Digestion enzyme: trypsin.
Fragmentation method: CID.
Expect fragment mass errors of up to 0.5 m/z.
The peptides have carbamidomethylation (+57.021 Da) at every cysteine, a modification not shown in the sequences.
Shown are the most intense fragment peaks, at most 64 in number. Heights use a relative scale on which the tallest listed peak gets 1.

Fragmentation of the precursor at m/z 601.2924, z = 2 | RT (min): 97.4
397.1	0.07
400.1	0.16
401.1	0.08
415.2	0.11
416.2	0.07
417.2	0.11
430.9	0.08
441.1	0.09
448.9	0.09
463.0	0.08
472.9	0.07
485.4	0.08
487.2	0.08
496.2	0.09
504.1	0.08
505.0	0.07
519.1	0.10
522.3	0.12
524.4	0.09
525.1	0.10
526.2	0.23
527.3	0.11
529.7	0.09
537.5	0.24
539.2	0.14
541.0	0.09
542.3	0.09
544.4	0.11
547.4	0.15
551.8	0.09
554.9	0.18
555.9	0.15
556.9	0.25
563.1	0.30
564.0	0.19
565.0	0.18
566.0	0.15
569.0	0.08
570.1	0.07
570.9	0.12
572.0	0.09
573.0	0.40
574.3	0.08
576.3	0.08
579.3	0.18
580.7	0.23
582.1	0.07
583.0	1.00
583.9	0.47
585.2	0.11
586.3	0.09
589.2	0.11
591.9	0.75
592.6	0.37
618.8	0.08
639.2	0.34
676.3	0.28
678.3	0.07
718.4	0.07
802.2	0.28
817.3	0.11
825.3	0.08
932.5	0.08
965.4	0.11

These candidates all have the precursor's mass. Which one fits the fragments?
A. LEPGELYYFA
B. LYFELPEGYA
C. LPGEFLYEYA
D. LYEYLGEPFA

LEPGELYYFA, listed as A.

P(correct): 98%
Peak labels:
* 400.1 = y3
* 563.1 = y4
* 676.3 = y5
* 397.1 = b4
* 526.2 = b5
* 639.2 = b6
* 802.2 = b7
* 965.4 = b8
* 591.9 = p-H2O++